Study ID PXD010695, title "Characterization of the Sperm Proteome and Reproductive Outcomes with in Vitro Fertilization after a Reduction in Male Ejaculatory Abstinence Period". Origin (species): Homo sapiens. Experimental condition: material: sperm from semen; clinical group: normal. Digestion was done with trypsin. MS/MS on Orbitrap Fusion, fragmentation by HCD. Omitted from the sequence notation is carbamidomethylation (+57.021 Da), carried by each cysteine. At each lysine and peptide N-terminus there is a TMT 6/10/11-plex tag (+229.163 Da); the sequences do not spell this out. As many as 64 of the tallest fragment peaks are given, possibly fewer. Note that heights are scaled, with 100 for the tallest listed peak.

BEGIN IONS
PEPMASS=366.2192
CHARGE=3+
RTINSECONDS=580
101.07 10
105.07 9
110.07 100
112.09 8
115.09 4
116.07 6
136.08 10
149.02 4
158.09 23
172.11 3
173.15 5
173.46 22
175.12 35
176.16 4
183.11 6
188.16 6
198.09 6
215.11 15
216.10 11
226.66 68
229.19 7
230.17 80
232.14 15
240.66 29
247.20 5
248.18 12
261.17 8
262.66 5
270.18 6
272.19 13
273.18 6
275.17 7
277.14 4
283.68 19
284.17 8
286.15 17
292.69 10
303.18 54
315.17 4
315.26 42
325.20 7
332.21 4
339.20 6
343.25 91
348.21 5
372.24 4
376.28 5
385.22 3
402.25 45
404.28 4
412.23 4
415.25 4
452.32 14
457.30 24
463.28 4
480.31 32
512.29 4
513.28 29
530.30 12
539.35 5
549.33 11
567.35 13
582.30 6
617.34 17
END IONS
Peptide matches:
1. LHSQVAGR (confident)
Mods: only the fixed ones
Chemical formula: C44[13C]4H82N15[15N]O13
Matched intensity: 70%
Bond coverage: 7 of 7
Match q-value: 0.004
Neutral mass: 1095.636 Da
Cleavage: one end was not made by the enzyme
Stretches of unproven order: none
What each peak is: {"175.12": "y1", "232.14": "y2", "303.18": "y3", "402.25": "y4", "530.30": "y5", "617.34": "y6", "343.25": "b1", "480.31": "b2", "240.66": "b2^2", "567.35": "b3", "284.17": "b3^2", "348.21": "b4^2", "158.09": "y1-NH3", "215.11": "y2-NH3", "286.15": "y3-NH3", "385.22": "y4-NH3", "513.28": "y5-NH3", "549.33": "b3-H2O", "275.17": "b3-H2O^2", "339.20": "b4-H2O^2", "315.26": "a1", "452.32": "a2", "539.35": "a3", "198.09": "int(SQ-H2O)", "216.10": "int(SQ)", "315.17": "int(SQV)", "101.07": "imm Q", "110.07": "imm H", "112.09": "imm R-NH3", "230.17": "cleaved tag"}